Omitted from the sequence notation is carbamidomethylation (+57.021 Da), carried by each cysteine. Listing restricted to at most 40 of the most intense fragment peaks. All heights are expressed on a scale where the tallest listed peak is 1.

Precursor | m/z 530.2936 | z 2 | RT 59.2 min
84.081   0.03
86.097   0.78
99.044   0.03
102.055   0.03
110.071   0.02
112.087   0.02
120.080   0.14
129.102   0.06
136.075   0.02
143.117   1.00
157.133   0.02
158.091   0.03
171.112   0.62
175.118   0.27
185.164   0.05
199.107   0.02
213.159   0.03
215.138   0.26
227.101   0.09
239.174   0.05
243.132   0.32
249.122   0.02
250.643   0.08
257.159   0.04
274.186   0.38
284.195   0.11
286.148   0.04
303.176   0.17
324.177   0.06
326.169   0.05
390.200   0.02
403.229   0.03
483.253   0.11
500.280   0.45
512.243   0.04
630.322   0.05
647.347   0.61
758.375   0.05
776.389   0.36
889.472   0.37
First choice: AVLEFPEVR (0.99)
Mods: none
Calculated mass: 1058.5760 Da
Precursor mass error: -3.2 ppm
Share of listed intensity explained: 93%
Cleavages seen: 7 of 8
Protein's organism: Nitrospira moscoviensis
Neutral mass: 1058.573 Da
Assignments:
86.097  Imm-L/I
102.055  Imm-E
112.087  Imm-R-NH3
120.080  Imm-F
143.117  a2
158.091  y1-NH3
171.112  b2
175.118  y1
185.164  int VL-CO
199.107  int PE-CO
213.159  int VL
215.138  int LE-CO
227.101  int PE
243.132  int LE
250.643  y4(2+)
257.159  y2-NH3
274.186  y2
284.195  b3
324.177  y5(2+)
326.169  int PEV
390.200  int LEF
403.229  y3
483.253  y4-NH3
500.280  y4
630.322  y5-NH3
647.347  y5
758.375  y6-H2O
776.389  y6
889.472  y7

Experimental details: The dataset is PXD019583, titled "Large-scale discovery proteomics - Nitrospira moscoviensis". organism=Nitrospira moscoviensis. Experimental condition: run type: fraction series; strain: M-1; genome: NZ_CP011801.1; material: cells; medium: NOB mineral salts medium with nitrite; setting: membrane bioreactor, steady state; extract: soluble protein fraction, high pH reversed-phase fractionated; fraction: high pH fraction 4. The peptides come from proteins digested with trypsin. Measured on Q Exactive.